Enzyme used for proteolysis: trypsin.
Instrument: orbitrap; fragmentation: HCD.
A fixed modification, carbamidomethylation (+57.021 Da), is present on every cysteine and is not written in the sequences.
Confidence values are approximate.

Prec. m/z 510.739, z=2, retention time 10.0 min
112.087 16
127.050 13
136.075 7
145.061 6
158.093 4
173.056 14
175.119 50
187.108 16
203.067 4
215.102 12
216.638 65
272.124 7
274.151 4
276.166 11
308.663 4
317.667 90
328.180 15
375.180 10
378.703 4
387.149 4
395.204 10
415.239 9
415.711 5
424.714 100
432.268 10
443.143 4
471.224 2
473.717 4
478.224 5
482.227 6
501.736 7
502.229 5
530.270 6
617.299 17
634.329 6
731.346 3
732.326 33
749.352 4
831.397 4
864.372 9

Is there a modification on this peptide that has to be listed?
Nope.

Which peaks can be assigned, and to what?
424.714 [y7(2+)], 317.667 [y5(2+)], 175.119 [y1], 732.326 [y6-NH3], 617.299 [y5-NH3], 112.087 [R-NH3 immonium], 187.108 [internal DV-CO], 173.056 [b2], 215.102 [internal DV], 375.180 [y6(2+)], 432.268 [y3], 415.239 [y3-NH3], 501.736 [parent-H2O(2+)], 272.124 [b3], 634.329 [y5], 145.061 [a2], 530.270 [y4-NH3], 482.227 [y8(2+)], 415.711 [y7-H2O(2+)], 502.229 [parent-NH3(2+)], 831.397 [y7-NH3], 473.717 [y8-NH3(2+)], 274.151 [y4(2+)], 308.663 [y5-H2O(2+)], 203.067 [internal DS], 749.352 [y6], 158.093 [y1-NH3], 387.149 [b4], 731.346 [y6-H2O]

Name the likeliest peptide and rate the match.
GDVDSDTRR (0.99)

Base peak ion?
The annotation at m/z 424.714 is y7(2+), which stands for the last 7 residues (VDSDTRR), charge 2+.

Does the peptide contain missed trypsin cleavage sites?
Yes, 1: after R8.

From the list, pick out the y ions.
y1, y3, y4, y5, y6, y7 and y8.